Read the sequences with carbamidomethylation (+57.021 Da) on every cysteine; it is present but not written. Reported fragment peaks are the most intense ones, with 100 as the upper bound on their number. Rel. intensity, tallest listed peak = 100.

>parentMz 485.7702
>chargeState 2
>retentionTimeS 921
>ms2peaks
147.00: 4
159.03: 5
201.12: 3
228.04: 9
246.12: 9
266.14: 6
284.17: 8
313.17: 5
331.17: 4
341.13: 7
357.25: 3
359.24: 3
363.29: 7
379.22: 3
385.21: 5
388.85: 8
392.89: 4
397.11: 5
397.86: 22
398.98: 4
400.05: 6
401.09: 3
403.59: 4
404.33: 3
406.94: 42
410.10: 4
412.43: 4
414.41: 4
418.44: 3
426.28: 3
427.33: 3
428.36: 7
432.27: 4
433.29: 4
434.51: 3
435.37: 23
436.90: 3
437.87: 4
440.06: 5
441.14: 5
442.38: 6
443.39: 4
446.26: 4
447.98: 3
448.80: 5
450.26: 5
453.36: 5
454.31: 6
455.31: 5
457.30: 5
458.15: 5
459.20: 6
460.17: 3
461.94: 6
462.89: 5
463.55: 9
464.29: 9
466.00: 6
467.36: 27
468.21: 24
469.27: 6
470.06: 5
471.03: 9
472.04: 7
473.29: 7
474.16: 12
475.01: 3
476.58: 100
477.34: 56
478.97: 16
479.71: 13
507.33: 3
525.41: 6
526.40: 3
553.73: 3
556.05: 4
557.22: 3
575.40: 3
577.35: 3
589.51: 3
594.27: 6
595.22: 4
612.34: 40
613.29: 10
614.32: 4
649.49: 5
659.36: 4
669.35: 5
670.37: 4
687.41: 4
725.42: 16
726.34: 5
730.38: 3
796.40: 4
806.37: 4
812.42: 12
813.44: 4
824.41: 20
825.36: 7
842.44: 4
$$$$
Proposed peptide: TGSLSQLHK
Match confidence: very high
Other possibilities: none
Share of listed intensity explained: 44% | Bonds covered: 7 of 8 | Precursor neutral mass: 969.526 Da | Cleavage: one end was not made by the enzyme
Explained peaks: 159.03: b2; 228.04: b3-18; 246.12: b3; 266.14: y2-18; 284.17: y2; 341.13: b4-18; 359.24: b4; 379.22: y3-18; 397.86: y7-18^2; 406.94: y7^2; 435.37: y8^2; 446.26: b5; 476.58: p-18^2; 612.34: y5; 613.29: y5 13C; 669.35: b7-18; 687.41: b7; 725.42: y6; 726.34: y6 13C; 806.37: b8-18; 812.42: y7; 813.44: y7 13C; 824.41: b8; 825.36: b8 13C

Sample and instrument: Experimental condition: run type: standard; material: synthetic tryptic peptide pool. Note that the data were acquired on Orbitrap Fusion ETD with CID fragmentation. Expect fragment mass errors of up to 0.5 m/z. Sample: chemically synthesised peptides.